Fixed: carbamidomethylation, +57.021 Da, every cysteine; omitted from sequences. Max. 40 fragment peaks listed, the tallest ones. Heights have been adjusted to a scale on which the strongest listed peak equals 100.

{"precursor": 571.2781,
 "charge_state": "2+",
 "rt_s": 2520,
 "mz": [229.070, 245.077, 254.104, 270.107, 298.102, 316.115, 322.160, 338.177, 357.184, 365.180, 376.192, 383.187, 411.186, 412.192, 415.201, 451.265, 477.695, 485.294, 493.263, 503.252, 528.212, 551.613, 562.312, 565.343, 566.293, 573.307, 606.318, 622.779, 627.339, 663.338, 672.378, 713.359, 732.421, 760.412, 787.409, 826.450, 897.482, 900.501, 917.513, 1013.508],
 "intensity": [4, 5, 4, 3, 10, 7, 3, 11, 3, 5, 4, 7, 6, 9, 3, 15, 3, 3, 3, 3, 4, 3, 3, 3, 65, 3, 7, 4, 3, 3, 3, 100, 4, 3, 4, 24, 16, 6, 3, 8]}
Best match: EDALFDIYR, probability 99%
Modifications: none
Molecular formula: C52H76N12O17
Share of listed intensity explained: 69%
Bond coverage: 6 of 8
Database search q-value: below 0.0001
Organism: Caulobacter vibrioides
Peak annotations: 713.36 -> y(5) | 566.29 -> y(4) | 826.45 -> y(6) | 897.48 -> y(7) | 451.27 -> y(3) | 338.18 -> y(2) | 298.10 -> b(3)-H2O | 316.12 -> b(3) | 411.19 -> b(4)-H2O | 245.08 -> b(2) | 357.18 -> y(5)^2

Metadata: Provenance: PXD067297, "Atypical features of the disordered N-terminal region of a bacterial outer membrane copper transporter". The sample was sourced from Caulobacter vibrioides NA1000. Sample conditions: strain: NA1000; medium: PYE. Enzyme: trypsin. Acquisition instrument: timsTOF Pro.